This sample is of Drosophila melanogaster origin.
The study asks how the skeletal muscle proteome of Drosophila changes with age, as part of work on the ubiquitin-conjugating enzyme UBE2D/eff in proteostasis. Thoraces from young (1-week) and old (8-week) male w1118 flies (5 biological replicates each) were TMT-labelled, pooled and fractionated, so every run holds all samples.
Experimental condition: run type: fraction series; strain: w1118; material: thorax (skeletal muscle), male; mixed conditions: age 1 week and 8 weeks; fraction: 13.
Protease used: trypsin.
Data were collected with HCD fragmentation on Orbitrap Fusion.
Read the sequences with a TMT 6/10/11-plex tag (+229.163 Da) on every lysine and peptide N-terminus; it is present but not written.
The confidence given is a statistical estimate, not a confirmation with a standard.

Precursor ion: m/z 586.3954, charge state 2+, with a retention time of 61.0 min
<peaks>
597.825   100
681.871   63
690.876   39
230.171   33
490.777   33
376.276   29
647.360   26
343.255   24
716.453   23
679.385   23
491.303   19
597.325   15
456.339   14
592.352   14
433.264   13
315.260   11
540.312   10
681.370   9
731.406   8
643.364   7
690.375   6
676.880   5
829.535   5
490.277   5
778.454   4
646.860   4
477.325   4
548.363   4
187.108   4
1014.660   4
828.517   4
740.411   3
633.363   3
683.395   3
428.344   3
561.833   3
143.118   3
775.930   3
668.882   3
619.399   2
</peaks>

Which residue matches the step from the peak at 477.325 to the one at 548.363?
Observed difference: 71.038. Matching residue: alanine (A). Residue mass: 71.037.

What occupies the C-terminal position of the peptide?
Lysine, K.

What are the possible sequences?
LLPAATK (0.99)

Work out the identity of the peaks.
* 376.276 = y(1)
* 477.325 = y(2)
* 548.363 = y(3)
* 619.399 = y(4)
* 716.453 = y(5)
* 829.535 = y(6)
* 343.255 = b(1)
* 456.339 = b(2)
* 315.260 = a(1)
* 428.344 = a(2)
* 230.171 = cleaved tag